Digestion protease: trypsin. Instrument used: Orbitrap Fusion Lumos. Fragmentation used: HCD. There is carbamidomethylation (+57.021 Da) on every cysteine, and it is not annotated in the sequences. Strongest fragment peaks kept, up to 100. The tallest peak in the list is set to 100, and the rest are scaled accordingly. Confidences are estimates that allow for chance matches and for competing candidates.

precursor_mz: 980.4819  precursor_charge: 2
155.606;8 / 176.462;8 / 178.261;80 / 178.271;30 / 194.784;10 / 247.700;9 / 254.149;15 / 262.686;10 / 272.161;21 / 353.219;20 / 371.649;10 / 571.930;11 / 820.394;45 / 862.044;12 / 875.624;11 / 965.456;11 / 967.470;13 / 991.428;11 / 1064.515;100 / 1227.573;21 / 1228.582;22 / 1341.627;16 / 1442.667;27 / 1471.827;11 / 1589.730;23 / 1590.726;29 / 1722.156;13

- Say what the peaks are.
  1064.515,y9
820.394,y7
1590.726,y13 M+1
1442.667,y12
1589.730,y13
1228.582,y10 M+1
272.161,b3
1227.573,y10
353.219,b4-H2O
1341.627,y11
254.149,b3-H2O
967.470,y8

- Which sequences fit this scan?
  1) AVTVFTNYPFPGETFNR [99%]

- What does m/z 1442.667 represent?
  m/z 1442.667 corresponds to y12, i.e. the last 12 residues (TNYPFPGETFNR), charge 1+.

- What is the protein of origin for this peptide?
  Glycogen debranching enzyme (AGL, A0A2I3M4U8, Papio anubis), residues 43 to 59.

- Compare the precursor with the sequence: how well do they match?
  The error is -1.7 ppm relative to the theoretical m/z of 980.4836.